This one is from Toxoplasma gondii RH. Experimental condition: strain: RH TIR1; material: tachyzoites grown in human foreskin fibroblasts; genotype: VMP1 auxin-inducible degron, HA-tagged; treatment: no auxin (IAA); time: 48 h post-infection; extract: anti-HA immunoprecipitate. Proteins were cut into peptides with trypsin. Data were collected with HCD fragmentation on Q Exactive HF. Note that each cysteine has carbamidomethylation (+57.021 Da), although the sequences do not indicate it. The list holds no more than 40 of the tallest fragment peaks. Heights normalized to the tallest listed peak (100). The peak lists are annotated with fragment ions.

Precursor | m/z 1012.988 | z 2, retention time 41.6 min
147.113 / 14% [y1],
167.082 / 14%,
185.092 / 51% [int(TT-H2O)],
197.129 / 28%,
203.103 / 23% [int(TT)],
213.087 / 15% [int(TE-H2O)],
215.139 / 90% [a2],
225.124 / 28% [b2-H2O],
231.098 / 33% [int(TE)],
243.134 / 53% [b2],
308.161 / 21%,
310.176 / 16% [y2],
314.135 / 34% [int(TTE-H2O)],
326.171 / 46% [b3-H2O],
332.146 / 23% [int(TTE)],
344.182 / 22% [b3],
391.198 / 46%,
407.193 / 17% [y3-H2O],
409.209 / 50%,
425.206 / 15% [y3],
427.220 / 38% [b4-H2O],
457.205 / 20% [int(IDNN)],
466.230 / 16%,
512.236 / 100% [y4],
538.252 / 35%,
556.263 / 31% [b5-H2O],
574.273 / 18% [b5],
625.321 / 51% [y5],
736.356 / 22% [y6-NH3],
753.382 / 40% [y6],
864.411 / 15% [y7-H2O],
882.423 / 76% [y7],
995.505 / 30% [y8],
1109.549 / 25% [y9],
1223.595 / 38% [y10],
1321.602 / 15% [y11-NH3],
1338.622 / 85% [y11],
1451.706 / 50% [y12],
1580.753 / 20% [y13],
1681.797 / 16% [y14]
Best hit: ELTTEIDNNIEQISS(fo)YK
Est. probability: 85%
Lower-ranked matches: another sequence or form (prob. 15%)
Chemical formula: C86H137N21O35
Calculated monoisotopic mass: 2023.9586 Da
Explained intensity: 85%
Protein match: Keratin, type I cytoskeletal 10 (KRT10, P13645)
Residues: 346-362